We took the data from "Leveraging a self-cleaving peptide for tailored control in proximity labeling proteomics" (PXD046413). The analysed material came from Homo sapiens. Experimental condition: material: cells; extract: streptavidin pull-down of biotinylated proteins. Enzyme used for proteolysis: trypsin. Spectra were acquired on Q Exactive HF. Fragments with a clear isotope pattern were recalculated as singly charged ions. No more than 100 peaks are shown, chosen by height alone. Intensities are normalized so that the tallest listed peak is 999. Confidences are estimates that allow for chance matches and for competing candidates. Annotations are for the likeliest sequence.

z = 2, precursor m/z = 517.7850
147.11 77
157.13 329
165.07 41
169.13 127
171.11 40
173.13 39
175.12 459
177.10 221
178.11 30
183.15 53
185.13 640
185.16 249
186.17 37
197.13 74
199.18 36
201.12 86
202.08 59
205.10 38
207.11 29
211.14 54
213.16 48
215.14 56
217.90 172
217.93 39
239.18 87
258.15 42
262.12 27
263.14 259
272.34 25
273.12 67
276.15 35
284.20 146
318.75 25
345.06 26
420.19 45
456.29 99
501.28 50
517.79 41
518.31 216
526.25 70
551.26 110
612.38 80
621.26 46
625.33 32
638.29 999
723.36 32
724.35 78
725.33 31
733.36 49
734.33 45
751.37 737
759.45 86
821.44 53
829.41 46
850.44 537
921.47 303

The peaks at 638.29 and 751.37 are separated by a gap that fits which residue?
Delta = 113.08; match: leucine or isoleucine (L/I) (residue mass 113.08).

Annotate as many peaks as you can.
175.12 = y1, 551.26 = y4, 638.29 = y5, 751.37 = y6, 850.44 = y7, 921.47 = y8, 185.13 = b2, 284.20 = b3, 273.12 = y2-NH3, 420.19 = y3-NH3, 621.26 = y5-NH3, 733.36 = y6-H2O, 157.13 = a2, 517.79 = prec++, 171.11 = int AV, 173.13 = int IS-CO, 185.16 = int VI-CO, 201.12 = int IS, 202.08 = int SN, 213.16 = int VI, 262.12 = int NF, 186.17 = int VI-CO isotope

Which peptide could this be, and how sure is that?
LAVISNFDR
Conf.: 99%
Competing matches: n/a

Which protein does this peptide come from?
Haloacid dehalogenase-like hydrolase domain-containing protein 3 (HDHD3, Q9BSH5), residues 131 to 139.